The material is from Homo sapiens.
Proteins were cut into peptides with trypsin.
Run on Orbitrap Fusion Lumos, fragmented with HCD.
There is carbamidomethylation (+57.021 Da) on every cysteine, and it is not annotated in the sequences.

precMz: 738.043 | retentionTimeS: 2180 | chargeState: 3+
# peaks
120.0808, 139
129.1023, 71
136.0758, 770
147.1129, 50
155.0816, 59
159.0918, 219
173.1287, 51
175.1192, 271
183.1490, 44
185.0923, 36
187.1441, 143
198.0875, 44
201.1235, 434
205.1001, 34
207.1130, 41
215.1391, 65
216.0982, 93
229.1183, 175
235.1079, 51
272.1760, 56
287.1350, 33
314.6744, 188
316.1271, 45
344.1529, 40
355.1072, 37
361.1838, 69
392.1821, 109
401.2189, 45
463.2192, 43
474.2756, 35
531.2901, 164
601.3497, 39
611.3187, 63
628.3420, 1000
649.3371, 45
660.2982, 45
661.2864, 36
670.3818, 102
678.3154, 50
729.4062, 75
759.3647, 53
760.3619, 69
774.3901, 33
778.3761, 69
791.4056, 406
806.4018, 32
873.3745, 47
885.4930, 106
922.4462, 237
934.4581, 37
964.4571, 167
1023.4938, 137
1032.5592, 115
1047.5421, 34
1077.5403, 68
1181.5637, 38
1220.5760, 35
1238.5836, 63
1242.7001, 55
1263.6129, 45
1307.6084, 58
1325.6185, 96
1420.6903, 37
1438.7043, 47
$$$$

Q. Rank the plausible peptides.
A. SQQWDDIPPIFGVQQQVAR
Assignment confidence: 0.99

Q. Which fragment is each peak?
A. 175.1192 [y1+]; 159.0918 [Imm-W]; 120.0808 [Imm-F]; 1032.5592 [y9+]; 885.4930 [y8+]; 670.3818 [y12++]; 216.0982 [b2+]; 729.4062 [y6+]; 1242.7001 [y11+]; 873.3745 [b7+]; 198.0875 [b2-H2O+]; 344.1529 [b3+]; 601.3497 [y5+]
Probable co-eluting peptide: DLYANTVLSGGTTMYPGIADR [z=3] - 229.1183 [b2+]; 361.1838 [y3+]; 392.1821 [b3+]; 463.2192 [b4+]; 531.2901 [y5+]; 628.3420 [y6+]; 678.3154 [b6+]; 791.4056 [y7+]; 922.4462 [y8+]; 1023.4938 [y9+]; 1181.5637 [y11+]; 1238.5836 [y12+]; 1325.6185 [y13+]; 1438.7043 [y14+]